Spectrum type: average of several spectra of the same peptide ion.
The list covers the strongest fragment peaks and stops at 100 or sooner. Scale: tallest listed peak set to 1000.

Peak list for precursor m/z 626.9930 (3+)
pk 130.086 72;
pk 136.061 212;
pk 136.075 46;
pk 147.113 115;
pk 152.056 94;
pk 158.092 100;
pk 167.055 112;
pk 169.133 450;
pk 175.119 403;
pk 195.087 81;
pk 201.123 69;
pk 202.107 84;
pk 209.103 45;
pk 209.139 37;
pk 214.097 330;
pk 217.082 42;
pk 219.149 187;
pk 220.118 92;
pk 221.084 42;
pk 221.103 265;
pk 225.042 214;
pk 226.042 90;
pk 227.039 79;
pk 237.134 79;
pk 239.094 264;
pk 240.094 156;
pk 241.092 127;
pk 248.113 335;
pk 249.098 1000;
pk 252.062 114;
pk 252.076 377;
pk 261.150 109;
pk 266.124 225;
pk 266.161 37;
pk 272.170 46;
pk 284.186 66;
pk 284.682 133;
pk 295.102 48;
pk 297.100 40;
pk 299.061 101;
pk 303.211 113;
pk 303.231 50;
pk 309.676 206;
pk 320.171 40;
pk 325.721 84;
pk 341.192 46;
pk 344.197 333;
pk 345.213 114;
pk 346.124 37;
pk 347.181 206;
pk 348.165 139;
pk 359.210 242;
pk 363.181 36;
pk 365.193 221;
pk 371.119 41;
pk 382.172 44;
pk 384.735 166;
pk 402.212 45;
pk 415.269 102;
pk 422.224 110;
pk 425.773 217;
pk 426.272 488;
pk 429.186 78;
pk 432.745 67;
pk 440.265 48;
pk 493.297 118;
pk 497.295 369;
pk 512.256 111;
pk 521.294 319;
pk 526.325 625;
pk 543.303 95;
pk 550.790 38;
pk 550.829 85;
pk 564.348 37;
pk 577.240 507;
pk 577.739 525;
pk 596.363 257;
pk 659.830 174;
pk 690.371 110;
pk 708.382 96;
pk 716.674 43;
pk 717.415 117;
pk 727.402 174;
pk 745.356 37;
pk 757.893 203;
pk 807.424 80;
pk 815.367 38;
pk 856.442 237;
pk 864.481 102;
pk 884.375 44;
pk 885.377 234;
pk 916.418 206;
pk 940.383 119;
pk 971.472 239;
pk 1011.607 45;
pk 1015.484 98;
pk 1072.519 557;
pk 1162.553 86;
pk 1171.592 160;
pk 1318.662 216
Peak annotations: none
Rank 1: unknown

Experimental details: The sample under study is from Escherichia coli. Fragmentation | HCD.